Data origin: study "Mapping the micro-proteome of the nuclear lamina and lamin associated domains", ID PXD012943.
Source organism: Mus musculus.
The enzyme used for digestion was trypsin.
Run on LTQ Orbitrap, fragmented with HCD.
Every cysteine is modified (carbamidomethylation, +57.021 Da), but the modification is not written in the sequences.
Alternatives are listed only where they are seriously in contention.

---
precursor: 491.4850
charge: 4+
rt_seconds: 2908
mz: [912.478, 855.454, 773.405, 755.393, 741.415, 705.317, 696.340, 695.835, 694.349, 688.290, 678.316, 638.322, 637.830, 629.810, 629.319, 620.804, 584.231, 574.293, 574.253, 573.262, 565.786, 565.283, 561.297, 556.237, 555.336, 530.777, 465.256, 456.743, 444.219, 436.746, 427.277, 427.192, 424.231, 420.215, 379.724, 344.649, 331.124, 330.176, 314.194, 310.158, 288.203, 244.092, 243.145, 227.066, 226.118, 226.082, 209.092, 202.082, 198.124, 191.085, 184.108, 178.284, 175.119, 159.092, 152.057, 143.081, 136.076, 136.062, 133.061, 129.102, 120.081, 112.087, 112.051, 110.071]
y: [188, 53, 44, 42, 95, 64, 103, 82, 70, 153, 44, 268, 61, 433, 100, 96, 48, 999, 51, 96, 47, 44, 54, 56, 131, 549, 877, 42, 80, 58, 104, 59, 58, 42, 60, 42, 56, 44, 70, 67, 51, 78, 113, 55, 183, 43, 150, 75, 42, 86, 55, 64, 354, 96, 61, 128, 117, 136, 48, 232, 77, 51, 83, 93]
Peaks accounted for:
| m/z | ion |
|---|---|
| 175.119 | y1 +R |
| 379.724 | y5(2+) |
| 436.746 | y6(2+) +N |
| 465.256 | y7(2+) +G |
| 530.777 | y8(2+) +M |
| 574.293 | y9(2+) +S |
| 638.322 | y10(2+) +Q |
| 695.835 | y11(2+) +D |
| 243.145 | b2 +NK |
| 330.176 | b3 +S |
| 444.219 | b4 +N |
| 573.262 | b5 +E |
| 688.290 | b6 +D |
| 344.649 | b6(2+) |
| 314.194 | y2-NH3 |
| 427.277 | y3-NH3 |
| 555.336 | y4-NH3 |
| 741.415 | y5-NH3 |
| 855.454 | y6-NH3 |
| 912.478 | y7-NH3 |
| 456.743 | y7-NH3(2+) |
| 565.283 | y9-H2O(2+) |
| 629.319 | y10-H2O(2+) |
| 629.810 | y10-NH3(2+) |
| 226.118 | b2-NH3 |
| 427.192 | b4-NH3 |
| 556.237 | b5-NH3 |
| 202.082 | internal-SN |
| 226.082 | internal-NE-H2O |
| 244.092 | internal-NE |
| 331.124 | internal-SNE |
| 112.087 | immonium R-NH3 |
| 159.092 | immonium W |
| 565.786 | y9-H2O(2+) 13C |
| 696.340 | y11(2+) 13C |
Peptide: NKSNEDQSMGNWQIRR (prob. 98%)
Mass error: -0.9 ppm; Share of listed intensity explained: 73%; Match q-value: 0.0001; Protein's organism: Mus musculus